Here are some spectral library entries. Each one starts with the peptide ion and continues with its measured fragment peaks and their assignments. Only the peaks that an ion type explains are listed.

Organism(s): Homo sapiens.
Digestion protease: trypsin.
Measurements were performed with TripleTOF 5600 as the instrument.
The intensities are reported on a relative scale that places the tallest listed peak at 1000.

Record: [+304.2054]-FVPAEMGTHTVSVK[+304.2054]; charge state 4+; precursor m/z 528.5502
mz[110.073]=133 (immonium H) | mz[141.101]=217 (int PA-CO) |
mz[169.098]=120 (int PA) | mz[305.211]=141 (cleaved tag) |
mz[424.286]=188 (a1+) | mz[451.313]=381 (y1+) |
mz[452.279]=1000 (b1+) | mz[523.351]=105 (a2+) |
mz[550.376]=64 (y2+) | mz[551.343]=429 (b2+) |
mz[637.418]=155 (y3+) | mz[719.441]=38 (b4+) |
mz[736.484]=86 (y4+) | mz[837.532]=71 (y5+) |
mz[848.478]=28 (b5+) | mz[956.583]=25 (y6-H2O+) |
mz[974.589]=43 (y6+) | mz[1374.733]=24 (y10-H2O+) |
mz[1392.742]=24 (y10+) | mz[1463.785]=34 (y11+) |
mz[1542.825]=28 (y12-H2O+) | mz[1560.839]=59 (y12+)
P(correct): 99%

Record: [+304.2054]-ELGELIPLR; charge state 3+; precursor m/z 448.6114
mz[175.120]=410 (y1+) | mz[187.073]=191 (int GE) |
mz[288.200]=109 (y2+) | mz[368.227]=137 (y3-NH3+) |
mz[385.254]=1000 (y3+) | mz[434.256]=982 (b1+) |
mz[498.341]=520 (y4+) | mz[519.339]=74 (a2+) |
mz[547.336]=193 (b2+) | mz[604.361]=319 (b3+) |
mz[733.402]=398 (b4+) | mz[797.501]=164 (y7+) |
mz[846.489]=88 (b5+)
P(correct): 99%

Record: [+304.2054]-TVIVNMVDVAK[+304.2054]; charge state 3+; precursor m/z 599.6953
mz[104.054]=185 (immonium M) | mz[213.159]=44 (int VI) |
mz[231.114]=53 (int MV) | mz[246.088]=83 (int NM) |
mz[346.144]=44 (int MVD) | mz[406.260]=214 (b1+) |
mz[451.318]=824 (y1+) | mz[460.186]=48 (int NMVD) |
mz[477.334]=136 (a2+) | mz[487.319]=167 (b2-H2O+) |
mz[505.326]=649 (b2+) | mz[522.353]=710 (y2+) |
mz[590.412]=94 (a3+) | mz[618.415]=1000 (b3+) |
mz[621.414]=202 (y3+) | mz[717.485]=44 (b4+) |
mz[736.443]=396 (y4+) | mz[831.520]=952 (b5+) |
mz[835.518]=73 (y5+) | mz[962.563]=112 (b6+)
P(correct): 99%

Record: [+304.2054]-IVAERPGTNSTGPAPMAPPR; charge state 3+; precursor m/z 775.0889
mz[112.089]=132 (immonium R-NH3) | mz[158.092]=132 (y1-NH3+) |
mz[226.121]=83 (int GPA) | mz[255.148]=333 (y2-NH3+) |
mz[305.212]=314 (cleaved tag) | mz[351.216]=83 (y3-H2O+) |
mz[369.228]=298 (y3+) | mz[390.303]=72 (a1+) |
mz[418.297]=1000 (b1+) | mz[440.254]=72 (y4+) |
mz[456.254]=67 (int VAER) | mz[517.360]=246 (b2+) |
mz[571.311]=83 (y5+) | mz[668.344]=281 (y6+) |
mz[828.457]=215 (b14++) | mz[836.449]=266 (y8+) |
mz[893.468]=244 (y9+) | mz[953.475]=333 (y19++) |
mz[1081.563]=117 (y11+) | mz[1450.718]=331 (y15+)
P(correct): 99%

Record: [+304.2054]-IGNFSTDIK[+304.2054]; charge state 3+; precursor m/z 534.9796
mz[305.211]=277 (cleaved tag) | mz[418.295]=434 (b1+) |
mz[434.265]=47 (y5++) | mz[451.316]=1000 (y1+) |
mz[475.313]=126 (b2+) | mz[564.395]=209 (y2+) |
mz[589.362]=718 (b3+) | mz[708.429]=75 (a4+) |
mz[736.426]=114 (b4+) | mz[780.470]=97 (y4+) |
mz[806.442]=38 (b5-NH3+) | mz[823.467]=38 (b5+) |
mz[849.493]=38 (y5-H2O+) | mz[1039.529]=94 (b7+)
P(correct): 99%